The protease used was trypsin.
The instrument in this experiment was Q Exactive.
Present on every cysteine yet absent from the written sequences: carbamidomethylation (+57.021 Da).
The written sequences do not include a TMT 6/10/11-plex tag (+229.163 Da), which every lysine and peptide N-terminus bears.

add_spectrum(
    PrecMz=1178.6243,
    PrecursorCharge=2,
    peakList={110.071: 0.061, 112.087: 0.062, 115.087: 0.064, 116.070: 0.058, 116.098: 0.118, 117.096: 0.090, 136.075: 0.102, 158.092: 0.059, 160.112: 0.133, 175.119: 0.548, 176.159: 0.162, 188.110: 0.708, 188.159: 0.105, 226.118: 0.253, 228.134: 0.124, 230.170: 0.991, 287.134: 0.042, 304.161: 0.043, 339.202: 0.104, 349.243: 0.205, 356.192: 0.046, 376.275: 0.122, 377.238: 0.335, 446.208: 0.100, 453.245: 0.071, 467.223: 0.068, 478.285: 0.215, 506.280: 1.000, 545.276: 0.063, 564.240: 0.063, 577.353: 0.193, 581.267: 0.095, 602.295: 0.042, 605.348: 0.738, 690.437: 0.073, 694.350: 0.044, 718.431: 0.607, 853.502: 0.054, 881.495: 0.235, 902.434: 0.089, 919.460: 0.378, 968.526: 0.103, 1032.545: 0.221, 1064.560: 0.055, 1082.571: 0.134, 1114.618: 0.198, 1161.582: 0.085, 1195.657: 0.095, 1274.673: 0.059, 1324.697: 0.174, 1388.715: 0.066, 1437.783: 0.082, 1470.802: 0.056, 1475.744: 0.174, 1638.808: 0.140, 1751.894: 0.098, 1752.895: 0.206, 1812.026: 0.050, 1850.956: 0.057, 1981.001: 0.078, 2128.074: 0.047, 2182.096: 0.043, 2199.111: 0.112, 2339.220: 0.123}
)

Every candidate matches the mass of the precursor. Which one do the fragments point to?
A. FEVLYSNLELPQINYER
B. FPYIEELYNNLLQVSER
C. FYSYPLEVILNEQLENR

Answer A: FEVLYSNLELPQINYER.

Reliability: near certain, 99%
Peak annotations:
175.119  y1
304.161  y2
467.223  y3
581.267  y4
694.350  y5
919.460  y7
1032.545  y8
1161.582  y9
1274.673  y10
1388.715  y11
1475.744  y12
1638.808  y13
1751.894  y14
1850.956  y15
377.238  b1
506.280  b2
605.348  b3
718.431  b4
881.495  b5
968.526  b6
1082.571  b7
1195.657  b8
1324.697  b9
1437.783  b10
158.092  y1-NH3
287.134  y2-NH3
564.240  y4-NH3
902.434  y7-NH3
1064.560  b7-H2O
349.243  a1
478.285  a2
577.353  a3
690.437  a4
853.502  a5
226.118  internal PQ
228.134  internal NL
339.202  internal LPQ
356.192  internal QIN
453.245  internal PQIN
112.087  imm. R-NH3
136.075  imm. Y
230.170  intact tag